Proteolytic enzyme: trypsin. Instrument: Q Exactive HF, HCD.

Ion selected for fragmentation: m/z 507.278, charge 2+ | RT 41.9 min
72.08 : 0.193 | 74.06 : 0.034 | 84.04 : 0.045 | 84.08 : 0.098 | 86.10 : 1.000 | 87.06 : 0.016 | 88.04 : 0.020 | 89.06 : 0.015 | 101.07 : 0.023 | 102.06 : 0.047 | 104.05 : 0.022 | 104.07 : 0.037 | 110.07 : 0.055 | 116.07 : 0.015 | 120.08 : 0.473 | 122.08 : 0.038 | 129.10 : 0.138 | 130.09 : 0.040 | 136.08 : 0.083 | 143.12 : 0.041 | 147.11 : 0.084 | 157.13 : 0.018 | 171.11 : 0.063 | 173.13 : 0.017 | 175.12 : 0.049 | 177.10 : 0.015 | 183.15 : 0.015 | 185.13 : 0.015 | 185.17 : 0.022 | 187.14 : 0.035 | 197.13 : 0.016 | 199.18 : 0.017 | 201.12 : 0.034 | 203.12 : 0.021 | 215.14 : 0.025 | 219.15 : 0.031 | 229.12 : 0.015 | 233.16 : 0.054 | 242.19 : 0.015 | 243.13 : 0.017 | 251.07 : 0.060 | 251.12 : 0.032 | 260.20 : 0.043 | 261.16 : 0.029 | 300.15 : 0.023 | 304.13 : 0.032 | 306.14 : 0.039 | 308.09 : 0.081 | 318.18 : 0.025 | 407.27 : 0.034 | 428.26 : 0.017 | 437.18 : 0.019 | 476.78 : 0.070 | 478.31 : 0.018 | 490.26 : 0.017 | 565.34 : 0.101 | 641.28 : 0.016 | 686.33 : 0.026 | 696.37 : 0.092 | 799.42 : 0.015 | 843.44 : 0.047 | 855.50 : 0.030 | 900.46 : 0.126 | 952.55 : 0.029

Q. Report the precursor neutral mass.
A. By the relation M = (m/z − 1.00728) × 2, M is 1012.541 Da.

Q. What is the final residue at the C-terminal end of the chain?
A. K = lysine.

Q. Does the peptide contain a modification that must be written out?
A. Nope.

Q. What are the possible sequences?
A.
1. LGFMSAFIK | very high, 99%

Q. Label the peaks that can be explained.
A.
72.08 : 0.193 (unassigned) | 74.06 : 0.034 (unassigned) | 84.04 : 0.045 (unassigned) | 84.08 : 0.098 (imm K-17) | 86.10 : 1.000 (imm L/I) | 87.06 : 0.016 (unassigned) | 88.04 : 0.020 (unassigned) | 89.06 : 0.015 (unassigned) | 101.07 : 0.023 (unassigned) | 102.06 : 0.047 (unassigned) | 104.05 : 0.022 (imm M) | 104.07 : 0.037 (unassigned) | 110.07 : 0.055 (unassigned) | 116.07 : 0.015 (unassigned) | 120.08 : 0.473 (imm F) | 122.08 : 0.038 (unassigned) | 129.10 : 0.138 (y1-18) | 130.09 : 0.040 (y1-17) | 136.08 : 0.083 (unassigned) | 143.12 : 0.041 (a2) | 147.11 : 0.084 (y1) | 157.13 : 0.018 (unassigned) | 171.11 : 0.063 (b2) | 173.13 : 0.017 (unassigned) | 175.12 : 0.049 (unassigned) | 177.10 : 0.015 (unassigned) | 183.15 : 0.015 (unassigned) | 185.13 : 0.015 (unassigned) | 185.17 : 0.022 (unassigned) | 187.14 : 0.035 (unassigned) | 197.13 : 0.016 (unassigned) | 199.18 : 0.017 (unassigned) | 201.12 : 0.034 (unassigned) | 203.12 : 0.021 (unassigned) | 215.14 : 0.025 (unassigned) | 219.15 : 0.031 (unassigned) | 229.12 : 0.015 (unassigned) | 233.16 : 0.054 (internal-FI-28) | 242.19 : 0.015 (y2-18) | 243.13 : 0.017 (unassigned) | 251.07 : 0.060 (unassigned) | 251.12 : 0.032 (unassigned) | 260.20 : 0.043 (y2) | 261.16 : 0.029 (internal-FI) | 300.15 : 0.023 (unassigned) | 304.13 : 0.032 (unassigned) | 306.14 : 0.039 (internal-SAF) | 308.09 : 0.081 (unassigned) | 318.18 : 0.025 (b3) | 407.27 : 0.034 (y3) | 428.26 : 0.017 (unassigned) | 437.18 : 0.019 (unassigned) | 476.78 : 0.070 (unassigned) | 478.31 : 0.018 (y4) | 490.26 : 0.017 (unassigned) | 565.34 : 0.101 (y5) | 641.28 : 0.016 (unassigned) | 686.33 : 0.026 (unassigned) | 696.37 : 0.092 (y6) | 799.42 : 0.015 (unassigned) | 843.44 : 0.047 (y7) | 855.50 : 0.030 (unassigned) | 900.46 : 0.126 (y8) | 952.55 : 0.029 (unassigned)

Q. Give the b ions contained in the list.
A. b2 and b3.

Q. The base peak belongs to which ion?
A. m/z 86.10 is due to imm L/I, that is, the immonium ion of leucine or isoleucine.

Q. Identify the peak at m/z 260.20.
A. The peak at m/z 260.20 belongs to y2, i.e. the last 2 residues (IK), charge 1+.

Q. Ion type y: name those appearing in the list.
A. y1, y2, y3, y4, y5, y6, y7 and y8.